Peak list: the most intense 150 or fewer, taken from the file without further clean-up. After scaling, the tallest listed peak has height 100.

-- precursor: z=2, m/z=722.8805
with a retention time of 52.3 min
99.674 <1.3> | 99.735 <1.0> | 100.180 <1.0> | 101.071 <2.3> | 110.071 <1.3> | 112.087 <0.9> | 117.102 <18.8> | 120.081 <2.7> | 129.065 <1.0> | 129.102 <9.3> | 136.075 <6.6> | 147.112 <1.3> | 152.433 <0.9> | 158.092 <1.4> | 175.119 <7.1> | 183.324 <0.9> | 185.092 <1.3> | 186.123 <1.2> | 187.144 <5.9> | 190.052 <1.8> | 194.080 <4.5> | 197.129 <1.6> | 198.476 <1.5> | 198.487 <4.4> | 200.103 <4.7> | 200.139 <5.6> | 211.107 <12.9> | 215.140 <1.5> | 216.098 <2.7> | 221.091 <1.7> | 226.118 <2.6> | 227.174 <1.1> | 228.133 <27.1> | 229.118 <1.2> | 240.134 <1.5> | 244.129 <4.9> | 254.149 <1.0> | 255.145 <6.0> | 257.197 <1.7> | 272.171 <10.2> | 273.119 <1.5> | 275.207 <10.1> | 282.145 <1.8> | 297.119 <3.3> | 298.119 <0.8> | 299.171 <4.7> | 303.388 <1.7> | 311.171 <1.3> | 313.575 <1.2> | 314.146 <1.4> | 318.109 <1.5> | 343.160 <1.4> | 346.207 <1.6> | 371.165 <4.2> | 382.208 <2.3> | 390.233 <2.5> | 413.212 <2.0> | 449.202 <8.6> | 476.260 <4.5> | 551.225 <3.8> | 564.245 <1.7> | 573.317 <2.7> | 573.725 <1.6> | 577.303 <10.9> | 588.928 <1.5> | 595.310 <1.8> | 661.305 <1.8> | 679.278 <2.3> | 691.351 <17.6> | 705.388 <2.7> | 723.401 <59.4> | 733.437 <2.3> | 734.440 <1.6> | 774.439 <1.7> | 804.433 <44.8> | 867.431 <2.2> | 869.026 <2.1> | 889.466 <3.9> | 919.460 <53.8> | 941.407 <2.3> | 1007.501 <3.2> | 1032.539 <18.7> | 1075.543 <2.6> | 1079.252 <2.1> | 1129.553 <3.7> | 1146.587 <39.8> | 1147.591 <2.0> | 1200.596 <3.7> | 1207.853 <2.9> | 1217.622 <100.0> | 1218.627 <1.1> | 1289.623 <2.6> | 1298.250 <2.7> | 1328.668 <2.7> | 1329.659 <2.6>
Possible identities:
1. VQANIDLNTGFPR [very high]
Formula: C63H101N19O20
Calculated mass: 1443.7470 Da
Matched intensity: 63%
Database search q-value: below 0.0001
Precursor neutral mass: 1443.746 Da
Labelled peaks:
175.119	y1
272.171	y2
476.260	y4
577.303	y5
691.351	y6
804.433	y7
919.460	y8
1032.539	y9
1146.587	y10
1217.622	y11
228.133	b2
299.171	b3
413.212	b4
158.092	y1-17
255.145	y2-17
1129.553	y10-17
1200.596	y11-17
211.107	b2-17
282.145	b3-17
200.139	a2
200.103	internal QA
216.098	internal NT
229.118	internal ID
273.119	internal NTG
314.146	internal QAN
343.160	internal NID
101.071	immonium Q
112.087	immonium R-17
120.081	immonium F
1147.591	y10 M+1
1218.627	y11 M+1

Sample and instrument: Species sampled: Schistosoma mansoni. Sample details: material: esophageal fragment of adult worm; time: adult, 45 days after mouse infection. Proteolysis was carried out with trypsin. Instrument: Q Exactive HF.